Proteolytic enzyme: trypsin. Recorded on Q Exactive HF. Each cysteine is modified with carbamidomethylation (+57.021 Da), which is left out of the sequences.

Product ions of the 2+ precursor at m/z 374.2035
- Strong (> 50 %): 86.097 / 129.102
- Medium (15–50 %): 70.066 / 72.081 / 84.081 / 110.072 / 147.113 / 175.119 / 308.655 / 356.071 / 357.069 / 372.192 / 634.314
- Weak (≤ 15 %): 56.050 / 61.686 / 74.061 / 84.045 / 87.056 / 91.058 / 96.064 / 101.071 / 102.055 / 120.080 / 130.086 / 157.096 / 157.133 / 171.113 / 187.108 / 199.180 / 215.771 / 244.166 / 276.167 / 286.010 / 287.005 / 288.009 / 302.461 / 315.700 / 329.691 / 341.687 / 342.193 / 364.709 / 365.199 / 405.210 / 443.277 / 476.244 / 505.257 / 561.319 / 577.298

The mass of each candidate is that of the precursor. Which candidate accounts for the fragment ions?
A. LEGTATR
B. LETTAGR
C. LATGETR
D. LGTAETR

It's D: LGTAETR. The matched b and y ions number 3 for A, 2 for B, 4 for C and 7 for D.

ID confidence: 99%
Peak labels: 175.12 y1 | 276.17 y2 | 405.21 y3 | 476.24 y4 | 577.30 y5 | 634.31 y6 | 171.11 b2 | 308.66 y6-H2O++ | 244.17 a3 | 365.20 p-H2O++ | 74.06 T immonium | 84.05 E-H2O immonium | 86.10 L/I immonium | 102.06 E immonium